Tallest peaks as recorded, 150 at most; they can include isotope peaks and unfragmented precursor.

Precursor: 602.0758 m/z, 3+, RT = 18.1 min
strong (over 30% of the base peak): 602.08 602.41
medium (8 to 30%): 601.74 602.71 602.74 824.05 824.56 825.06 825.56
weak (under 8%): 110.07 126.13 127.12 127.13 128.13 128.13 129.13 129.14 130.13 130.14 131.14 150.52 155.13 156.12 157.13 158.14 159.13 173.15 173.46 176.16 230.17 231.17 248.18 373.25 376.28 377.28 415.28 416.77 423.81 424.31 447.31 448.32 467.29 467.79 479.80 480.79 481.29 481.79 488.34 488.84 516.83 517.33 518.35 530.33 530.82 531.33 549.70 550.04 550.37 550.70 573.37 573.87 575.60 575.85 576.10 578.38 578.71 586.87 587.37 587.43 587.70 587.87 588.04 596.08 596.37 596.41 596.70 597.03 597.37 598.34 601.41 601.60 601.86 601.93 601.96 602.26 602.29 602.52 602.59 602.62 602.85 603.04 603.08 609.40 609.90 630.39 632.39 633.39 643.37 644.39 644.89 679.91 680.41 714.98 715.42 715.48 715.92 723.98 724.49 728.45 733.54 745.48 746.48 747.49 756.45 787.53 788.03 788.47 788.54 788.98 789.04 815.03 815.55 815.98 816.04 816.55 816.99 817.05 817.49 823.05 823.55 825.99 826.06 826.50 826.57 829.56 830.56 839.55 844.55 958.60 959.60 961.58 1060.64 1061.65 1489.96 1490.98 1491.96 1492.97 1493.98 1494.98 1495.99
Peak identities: y_1 (376.28), y_2 (733.54), y_3²⁺ (423.81), y_4²⁺ (488.34), y_6²⁺ (609.40), b_1 (587.43), b_3 (829.56), b_3²⁺ (415.28), b_4 (958.60), b_4²⁺ (479.80), b_6²⁺ (714.98), p-H2O³⁺ (596.08), p³⁺ (602.08), tag ion (230.17), tag reporter (126.13), tag reporter (127.12), tag reporter (127.13), tag reporter (128.13), tag reporter (128.13), tag reporter (129.13), tag reporter (129.14), tag reporter (130.13), tag reporter (130.14), tag reporter (131.14), tag ion 13C (231.17), y_1 13C (377.28), y_3²⁺ 13C (424.31), y_4²⁺ 13C (488.84), p-H2O³⁺ 13C (596.41), p³⁺ 13C (602.41), y_6²⁺ 13C (609.90), b_6²⁺ 13C (715.48), b_3 13C (830.56), b_4 13C (959.60)
Proposed sequence: (tmt)-K(tmt)IEELK(tmt)K(tmt) [0.80]
Neutral mass: 1803.206 Da

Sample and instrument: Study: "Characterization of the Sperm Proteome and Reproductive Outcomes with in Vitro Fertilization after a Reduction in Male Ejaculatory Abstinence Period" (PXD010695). This sample is of Homo sapiens origin. Recorded for this sample: material: sperm from semen; clinical group: normal. Digestion of the proteins employed trypsin. Which instrument and fragmentation? Orbitrap Fusion and HCD.